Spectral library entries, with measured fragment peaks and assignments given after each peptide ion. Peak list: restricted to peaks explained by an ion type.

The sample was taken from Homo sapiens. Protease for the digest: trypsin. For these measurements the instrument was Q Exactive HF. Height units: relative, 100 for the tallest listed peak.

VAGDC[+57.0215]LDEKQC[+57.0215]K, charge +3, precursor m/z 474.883
• Mz=129.102 | h=100 | annotation=y1-H2O
• Mz=130.086 | h=35 | annotation=y1-NH3
• Mz=133.043 | h=51 | annotation=imm. C(cam)
• Mz=143.118 | h=75 | annotation=a2
• Mz=147.113 | h=50 | annotation=y1
• Mz=171.113 | h=33 | annotation=b2
• Mz=307.143 | h=37 | annotation=y2
• Mz=333.087 | h=32 | annotation=internal GDC[+57.0215]
• Mz=417.189 | h=17 | annotation=y3-H2O
• Mz=418.173 | h=24 | annotation=y3-NH3
• Mz=435.203 | h=18 | annotation=y3
• Mz=540.746 | h=34 | annotation=y8++
• Mz=563.289 | h=18 | annotation=y4
• Mz=626.759 | h=23 | annotation=y10++
• Mz=662.283 | h=24 | annotation=y11++
• Mz=692.344 | h=27 | annotation=y5
• Mz=807.368 | h=61 | annotation=y6
Reliability: very high